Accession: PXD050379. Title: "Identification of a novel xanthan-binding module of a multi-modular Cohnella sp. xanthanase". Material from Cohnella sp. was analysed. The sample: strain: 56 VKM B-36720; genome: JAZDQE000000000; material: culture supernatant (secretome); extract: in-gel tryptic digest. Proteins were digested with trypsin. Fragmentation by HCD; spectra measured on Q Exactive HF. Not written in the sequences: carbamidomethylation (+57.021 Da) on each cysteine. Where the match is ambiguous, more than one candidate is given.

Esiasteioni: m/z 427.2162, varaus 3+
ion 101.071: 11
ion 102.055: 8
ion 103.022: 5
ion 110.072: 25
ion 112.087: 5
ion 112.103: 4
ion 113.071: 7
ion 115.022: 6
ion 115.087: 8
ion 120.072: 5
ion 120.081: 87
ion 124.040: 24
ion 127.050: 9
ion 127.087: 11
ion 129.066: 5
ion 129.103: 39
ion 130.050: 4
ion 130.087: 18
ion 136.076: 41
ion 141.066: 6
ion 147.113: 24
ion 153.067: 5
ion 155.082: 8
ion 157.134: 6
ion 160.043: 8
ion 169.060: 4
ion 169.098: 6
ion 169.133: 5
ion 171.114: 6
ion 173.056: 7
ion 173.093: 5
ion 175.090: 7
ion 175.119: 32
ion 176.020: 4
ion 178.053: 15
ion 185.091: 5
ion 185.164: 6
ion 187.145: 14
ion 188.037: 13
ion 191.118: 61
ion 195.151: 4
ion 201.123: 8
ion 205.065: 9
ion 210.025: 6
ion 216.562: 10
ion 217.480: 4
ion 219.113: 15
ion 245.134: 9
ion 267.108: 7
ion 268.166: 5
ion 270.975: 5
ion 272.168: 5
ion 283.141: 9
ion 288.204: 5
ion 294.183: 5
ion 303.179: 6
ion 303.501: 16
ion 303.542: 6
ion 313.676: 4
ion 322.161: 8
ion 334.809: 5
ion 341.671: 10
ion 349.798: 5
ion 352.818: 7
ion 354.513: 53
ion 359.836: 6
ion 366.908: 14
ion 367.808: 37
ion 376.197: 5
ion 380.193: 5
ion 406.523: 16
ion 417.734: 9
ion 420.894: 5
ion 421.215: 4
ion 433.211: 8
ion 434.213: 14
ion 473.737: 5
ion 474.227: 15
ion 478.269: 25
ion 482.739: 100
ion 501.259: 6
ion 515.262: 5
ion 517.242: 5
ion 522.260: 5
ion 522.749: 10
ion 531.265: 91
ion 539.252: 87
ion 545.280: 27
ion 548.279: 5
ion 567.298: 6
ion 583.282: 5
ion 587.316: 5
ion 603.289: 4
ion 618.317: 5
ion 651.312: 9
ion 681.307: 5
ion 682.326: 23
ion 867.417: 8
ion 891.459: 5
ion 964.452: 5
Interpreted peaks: 482.739 y9 2+, 531.265 y10 2+, 120.081 F immonium, 191.118 a2, 354.513 y10 3+, 175.119 y1, 545.280 y5, 110.072 H immonium, 219.113 b2, 474.227 y9-NH3 2+, 434.213 y8 2+, 101.071 Q immonium, 522.749 y10-NH3 2+, 341.671 y6 2+, 283.141 internal PGQ, 867.417 y8, 322.161 y9 3+, 303.179 y2, 112.087 R-NH3 immonium, 380.193 internal PPGQ, 421.215 precursor-H2O 3+
Possible peptides:
#1 AFPPGQHGANQR, 99%
Modifications: none
Theoretical neutral mass: 1278.6218 Da
Mass error: +3.9 ppm
Matched intensity: 43%
Backbone bonds with an ion: 7 of 11
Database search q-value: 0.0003
Neutral mass: 1278.627 Da